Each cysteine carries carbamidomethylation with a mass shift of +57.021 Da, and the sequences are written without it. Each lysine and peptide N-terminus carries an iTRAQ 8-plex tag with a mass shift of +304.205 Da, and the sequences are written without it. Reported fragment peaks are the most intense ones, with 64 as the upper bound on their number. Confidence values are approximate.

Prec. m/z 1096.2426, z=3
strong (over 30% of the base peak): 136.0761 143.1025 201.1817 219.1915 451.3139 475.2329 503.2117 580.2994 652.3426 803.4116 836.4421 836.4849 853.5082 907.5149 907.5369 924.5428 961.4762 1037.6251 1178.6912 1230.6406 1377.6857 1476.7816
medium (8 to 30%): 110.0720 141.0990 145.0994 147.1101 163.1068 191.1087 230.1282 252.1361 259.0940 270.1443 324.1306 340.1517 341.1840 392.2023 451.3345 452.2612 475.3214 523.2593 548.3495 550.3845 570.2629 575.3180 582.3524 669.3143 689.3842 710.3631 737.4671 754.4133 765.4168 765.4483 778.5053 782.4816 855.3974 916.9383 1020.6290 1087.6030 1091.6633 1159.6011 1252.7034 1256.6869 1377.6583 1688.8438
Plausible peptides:
* FEALAAHDAFVETSGALNTIAASLMK - 0.99
Modified residues: only the fixed ones
Formula: C133[13C]14H236N36[15N]2O44S
Explained intensity: 41%
Cleavages seen: 16 of 25
Measured neutral mass: 3285.706 Da
Peak annotations: [(110.0720, "immonium H"), (324.1306, "internal AHD"), (451.3139, "y1"), (580.2994, "b8++"), (582.3524, "y2"), (765.4483, "b4"), (782.4816, "y4"), (803.4116, "b12++"), (836.4849, "b5"), (853.5082, "y5"), (907.5149, "b6"), (924.5428, "y6"), (961.4762, "b16++"), (1037.6251, "y7"), (1159.6011, "b8"), (1230.6406, "b9"), (1252.7034, "y9"), (1377.6857, "b10"), (1476.7816, "b11"), (1688.8438, "b13-H2O")]

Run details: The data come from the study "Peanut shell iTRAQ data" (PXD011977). The material is from Arachis hypogaea. Conditions of this sample: run type: fraction series; material: shell; extract: high-pH reversed-phase peptide fraction; itraq channels: mixed treatment conditions. Enzyme: trypsin. The peptides were measured on TripleTOF 5600.